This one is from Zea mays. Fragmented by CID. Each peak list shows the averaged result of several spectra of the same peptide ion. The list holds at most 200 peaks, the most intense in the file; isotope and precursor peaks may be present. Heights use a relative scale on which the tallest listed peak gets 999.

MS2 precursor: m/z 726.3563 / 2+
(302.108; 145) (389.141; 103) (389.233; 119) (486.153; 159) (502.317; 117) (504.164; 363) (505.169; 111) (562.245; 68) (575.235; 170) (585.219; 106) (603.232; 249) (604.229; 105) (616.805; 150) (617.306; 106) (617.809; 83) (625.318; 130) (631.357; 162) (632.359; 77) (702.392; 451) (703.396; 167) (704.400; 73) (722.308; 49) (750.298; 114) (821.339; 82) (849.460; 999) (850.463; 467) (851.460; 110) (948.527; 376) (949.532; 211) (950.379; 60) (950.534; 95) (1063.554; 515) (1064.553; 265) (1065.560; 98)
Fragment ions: y3 389.233, y4 502.317, y5 631.357, y6 702.392, y7 849.460, y8 948.527, y9 1063.554, y10^2 625.318, b3 389.141, b4 504.164, b5 603.232, b6 750.298, b7 821.339, b8 950.379, y10-17^2 616.805, b4-18 486.153, b5-18 585.219, a5 575.235, a6 722.308, int. WD 302.108, b4 M+1 505.169, b5 M+1 604.229, y10-17^2 M+1 617.306, y10-17^2 M+2 617.809, y5 M+1 632.359, y6 M+1 703.396, y6 M+2 704.400, y7 M+1 850.463, y7 M+2 851.460, y8 M+1 949.532, y8 M+2 950.534, y9 M+1 1064.553, y9 M+2 1065.560
Call: N[Deamidated]SWDVFAEILEK
Confidence: very high, 99%
Bonds covered: 8 of 11
Residues the ladder does not order: N1-S2, L10-K12